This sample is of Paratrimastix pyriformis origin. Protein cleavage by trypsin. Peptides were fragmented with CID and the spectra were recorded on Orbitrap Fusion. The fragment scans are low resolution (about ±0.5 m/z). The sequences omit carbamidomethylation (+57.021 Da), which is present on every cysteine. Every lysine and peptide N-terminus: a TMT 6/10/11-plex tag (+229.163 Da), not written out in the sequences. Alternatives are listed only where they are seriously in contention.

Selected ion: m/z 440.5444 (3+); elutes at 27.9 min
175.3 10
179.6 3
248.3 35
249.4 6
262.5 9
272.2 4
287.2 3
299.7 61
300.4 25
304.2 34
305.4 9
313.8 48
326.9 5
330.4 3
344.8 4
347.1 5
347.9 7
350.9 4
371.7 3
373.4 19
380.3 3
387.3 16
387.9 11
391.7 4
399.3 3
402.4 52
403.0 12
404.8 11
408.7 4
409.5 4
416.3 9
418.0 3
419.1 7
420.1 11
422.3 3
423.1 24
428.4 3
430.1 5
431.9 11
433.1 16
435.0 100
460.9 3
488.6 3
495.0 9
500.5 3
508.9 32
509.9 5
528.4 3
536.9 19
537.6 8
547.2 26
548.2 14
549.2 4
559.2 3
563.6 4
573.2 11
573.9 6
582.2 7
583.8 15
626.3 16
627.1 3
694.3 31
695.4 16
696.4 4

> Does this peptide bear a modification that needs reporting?
Modifications to report: none.

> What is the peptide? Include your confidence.
DSGHFNEER
Estimated probability: 0.99
Close rivals: n/a

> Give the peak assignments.
- y2, 304.2
- b4²⁺, 313.8
- b5²⁺, 387.3
- y6²⁺, 416.3
- y3, 433.1
- b7²⁺, 508.9
- y4, 547.2
- b8²⁺, 573.2
- b4, 626.3
- b4 isotope, 627.1
- y5, 694.3
- y5 isotope, 695.4

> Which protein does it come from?
Cyclin fold protein (PAPYR_2924, A0ABQ8URJ7), residues 452 to 460.